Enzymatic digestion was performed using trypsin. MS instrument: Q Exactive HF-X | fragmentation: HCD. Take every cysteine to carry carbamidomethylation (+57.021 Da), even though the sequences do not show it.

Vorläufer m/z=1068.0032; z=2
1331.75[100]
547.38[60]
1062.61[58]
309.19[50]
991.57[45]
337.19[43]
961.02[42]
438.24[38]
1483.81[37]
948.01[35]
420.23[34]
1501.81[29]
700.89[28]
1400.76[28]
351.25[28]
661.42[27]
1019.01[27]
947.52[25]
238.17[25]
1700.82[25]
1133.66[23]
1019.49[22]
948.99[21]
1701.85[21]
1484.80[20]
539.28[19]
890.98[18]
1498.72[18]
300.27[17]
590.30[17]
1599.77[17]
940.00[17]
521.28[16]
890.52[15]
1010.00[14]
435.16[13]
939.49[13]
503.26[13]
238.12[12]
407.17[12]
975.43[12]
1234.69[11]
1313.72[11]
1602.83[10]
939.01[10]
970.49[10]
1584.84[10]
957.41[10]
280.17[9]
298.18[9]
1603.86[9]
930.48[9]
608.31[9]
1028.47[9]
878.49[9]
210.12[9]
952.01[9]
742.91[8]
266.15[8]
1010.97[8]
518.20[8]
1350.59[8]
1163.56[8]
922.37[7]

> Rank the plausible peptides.
AS[Phospho]PVTTS[Phospho]PTAATTQNPVLSK[Label:2H(4)] (99%)

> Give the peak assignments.
1331.75 y13+ | 547.38 y5+ | 1062.61 y10+ | 991.57 y9+ | 337.19 b4-H3PO4+ | 438.24 b5-H3PO4+ | 1501.81 y15-H3PO4+ | 700.89 y14-H3PO4++ | 1400.76 y14-H3PO4+ | 351.25 y3+ | 661.42 y6+ | 1019.01 prec-H3PO4++ | 238.17 y2+ | 1700.82 y16+ | 1133.66 y11+ | 948.99 y18++ | 539.28 b6-H3PO4+ | 1498.72 y14+ | 1599.77 y15+ | 890.52 y8+ | 435.16 b4+ | 238.12 b3-H3PO4+ | 407.17 a4+ | 975.43 b10-H3PO4+ | 1234.69 y12+ | 1313.72 y13-H2O+ | 1602.83 y16-H3PO4+ | 280.17 internal PVT-H2O | 298.18 internal PVT | 518.20 b5-H2O+

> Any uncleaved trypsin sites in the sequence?
None present.